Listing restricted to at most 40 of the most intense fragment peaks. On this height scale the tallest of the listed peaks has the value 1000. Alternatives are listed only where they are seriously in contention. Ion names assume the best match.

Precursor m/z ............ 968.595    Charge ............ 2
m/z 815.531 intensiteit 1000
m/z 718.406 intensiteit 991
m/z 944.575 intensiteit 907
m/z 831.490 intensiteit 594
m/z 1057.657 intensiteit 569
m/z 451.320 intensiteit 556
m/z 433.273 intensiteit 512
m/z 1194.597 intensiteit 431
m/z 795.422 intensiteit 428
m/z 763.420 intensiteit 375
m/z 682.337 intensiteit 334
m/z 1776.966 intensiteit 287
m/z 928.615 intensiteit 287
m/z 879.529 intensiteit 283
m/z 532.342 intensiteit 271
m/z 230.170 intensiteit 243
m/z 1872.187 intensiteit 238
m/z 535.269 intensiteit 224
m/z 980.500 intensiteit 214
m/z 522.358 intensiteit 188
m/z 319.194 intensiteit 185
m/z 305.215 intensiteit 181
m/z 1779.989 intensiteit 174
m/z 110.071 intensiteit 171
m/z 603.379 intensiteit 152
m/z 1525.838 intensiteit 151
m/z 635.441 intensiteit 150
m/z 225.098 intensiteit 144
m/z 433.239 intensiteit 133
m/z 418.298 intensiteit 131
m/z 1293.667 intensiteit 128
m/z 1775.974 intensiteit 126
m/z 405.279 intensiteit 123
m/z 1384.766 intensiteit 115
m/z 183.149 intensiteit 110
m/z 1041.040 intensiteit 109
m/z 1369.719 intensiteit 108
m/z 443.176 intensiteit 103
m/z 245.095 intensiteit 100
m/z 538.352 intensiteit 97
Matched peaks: internal PM(ox) (245.095) | intact tag (305.215) | a1 (405.279) | b1 (433.273) | y1 (451.320) | y2 (522.358) | b2 (532.342) | b3 (603.379) | y3 (635.441) | b4 (718.406) | y5-CH4SO (815.531) | b5 (831.490) | y5 (879.529) | y6-CH4SO (928.615) | b6 (944.575) | b7 (1057.657)
Interpretation: (tmtpro)-QVADIILPM(ox)LAK(tmtpro)
Confidence: 0.99
Theoretical neutral mass: 1935.1724 Da | Share of listed intensity explained: 59% | Cleavages seen: 10 of 11 | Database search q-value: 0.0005 | Organism: Mus musculus | Neutral mass: 1935.175 Da

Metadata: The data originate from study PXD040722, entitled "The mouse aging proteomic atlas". Organism: Mus musculus. Conditions of this sample: strain: C57BL/6J; genotype: wild type; mixed in run: ages 6, 15, 24 and 30 months. Digestion enzyme: trypsin. Instrument | Orbitrap Fusion Lumos.